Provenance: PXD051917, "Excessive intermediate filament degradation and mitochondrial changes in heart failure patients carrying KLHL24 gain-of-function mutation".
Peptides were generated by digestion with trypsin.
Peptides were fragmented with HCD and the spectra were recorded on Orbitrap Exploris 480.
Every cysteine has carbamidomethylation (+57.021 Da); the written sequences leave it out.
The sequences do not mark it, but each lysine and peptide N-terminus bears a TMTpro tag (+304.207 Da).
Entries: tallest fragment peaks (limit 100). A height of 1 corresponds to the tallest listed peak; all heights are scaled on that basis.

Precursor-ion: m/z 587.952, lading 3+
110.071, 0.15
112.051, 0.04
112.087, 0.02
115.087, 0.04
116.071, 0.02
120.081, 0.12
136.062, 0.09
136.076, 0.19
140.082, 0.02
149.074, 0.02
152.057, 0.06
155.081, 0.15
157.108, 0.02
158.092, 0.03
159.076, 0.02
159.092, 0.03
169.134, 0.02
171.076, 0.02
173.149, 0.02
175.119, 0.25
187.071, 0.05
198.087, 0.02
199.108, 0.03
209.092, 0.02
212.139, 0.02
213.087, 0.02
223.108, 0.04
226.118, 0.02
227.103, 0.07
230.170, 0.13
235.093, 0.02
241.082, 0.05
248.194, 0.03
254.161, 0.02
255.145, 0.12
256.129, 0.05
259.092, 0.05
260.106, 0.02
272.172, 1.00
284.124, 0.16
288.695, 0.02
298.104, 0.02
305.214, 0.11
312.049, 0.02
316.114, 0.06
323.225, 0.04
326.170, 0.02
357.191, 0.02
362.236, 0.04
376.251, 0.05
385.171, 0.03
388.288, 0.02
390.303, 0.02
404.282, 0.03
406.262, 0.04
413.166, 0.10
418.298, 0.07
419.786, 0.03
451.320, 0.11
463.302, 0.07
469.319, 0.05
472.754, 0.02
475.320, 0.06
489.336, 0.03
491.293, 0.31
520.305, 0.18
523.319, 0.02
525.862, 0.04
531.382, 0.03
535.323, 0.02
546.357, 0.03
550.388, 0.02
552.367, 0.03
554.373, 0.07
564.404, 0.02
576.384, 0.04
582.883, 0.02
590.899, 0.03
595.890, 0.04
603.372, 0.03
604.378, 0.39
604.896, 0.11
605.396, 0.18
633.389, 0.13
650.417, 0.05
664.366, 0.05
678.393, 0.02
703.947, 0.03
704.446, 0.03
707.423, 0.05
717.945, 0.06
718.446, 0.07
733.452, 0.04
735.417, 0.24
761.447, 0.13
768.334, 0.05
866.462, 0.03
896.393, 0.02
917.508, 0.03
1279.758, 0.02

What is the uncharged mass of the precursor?
The calculation (m/z − 1.00728) × 3 returns 1760.834 Da.

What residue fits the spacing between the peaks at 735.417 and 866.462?
Gap of 131.045 observed, consistent with residue mass 131.040 for methionine (M).

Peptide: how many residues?
Length: 11 residues.

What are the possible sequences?
WLMMQSYMDPR, 99%

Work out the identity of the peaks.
{"immonium R-NH3": 112.087, "immonium Y": 136.076, "y1-H2O": 157.108, "y1-NH3": 158.092, "immonium W": 159.092, "y1": 175.119, "int. DP": 213.087, "y2-H2O": 254.161, "y2-NH3": 255.145, "int. MQ": 260.106, "y2": 272.172, "intact tag": 305.214, "a1": 463.302, "b1": 491.293, "a2": 576.384, "b2": 604.378, "a3": 707.423, "b3": 735.417, "y6": 768.334, "b4": 866.462, "y7": 896.393}